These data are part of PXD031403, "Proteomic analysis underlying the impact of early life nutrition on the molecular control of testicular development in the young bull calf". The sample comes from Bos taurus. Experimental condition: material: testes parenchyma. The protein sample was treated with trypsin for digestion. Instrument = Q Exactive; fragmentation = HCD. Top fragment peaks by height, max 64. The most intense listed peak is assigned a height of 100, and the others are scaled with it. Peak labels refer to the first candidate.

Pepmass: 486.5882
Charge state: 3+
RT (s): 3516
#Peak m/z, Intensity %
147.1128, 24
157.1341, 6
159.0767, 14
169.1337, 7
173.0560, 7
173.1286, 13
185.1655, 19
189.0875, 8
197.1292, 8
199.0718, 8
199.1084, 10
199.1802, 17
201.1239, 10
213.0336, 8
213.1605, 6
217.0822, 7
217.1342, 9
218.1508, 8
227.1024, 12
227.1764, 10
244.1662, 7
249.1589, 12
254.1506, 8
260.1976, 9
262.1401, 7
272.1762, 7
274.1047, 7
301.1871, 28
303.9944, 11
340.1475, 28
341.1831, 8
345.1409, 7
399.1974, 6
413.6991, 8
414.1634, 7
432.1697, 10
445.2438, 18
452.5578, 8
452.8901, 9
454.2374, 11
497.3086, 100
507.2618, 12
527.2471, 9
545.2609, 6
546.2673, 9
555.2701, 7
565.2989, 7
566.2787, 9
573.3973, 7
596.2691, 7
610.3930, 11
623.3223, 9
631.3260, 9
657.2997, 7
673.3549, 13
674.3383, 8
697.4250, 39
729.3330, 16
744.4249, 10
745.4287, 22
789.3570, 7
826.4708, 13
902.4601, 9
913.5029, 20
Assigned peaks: 147.1128 y1; 244.1662 y2; 301.1871 y3; 497.3086 y5; 249.1589 y5^2+; 610.3930 y6; 697.4250 y7; 826.4708 y8; 913.5029 y9; 159.0767 b2; 345.1409 b4; 432.1697 b5; 545.2609 b6; 414.1634 b5-H2O; 527.2471 b6-H2O; 254.1506 int. PVG; 274.1047 int. ADS
Match: SAADSISESIPVGPK (99%)
PTMs: none
Backbone bonds with an ion: 11 of 14
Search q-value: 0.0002
Protein: Ubiquitin carboxyl-terminal hydrolase (USP5, F1N3P2)
Position in protein: 779-793
Precursor neutral mass: 1456.743 Da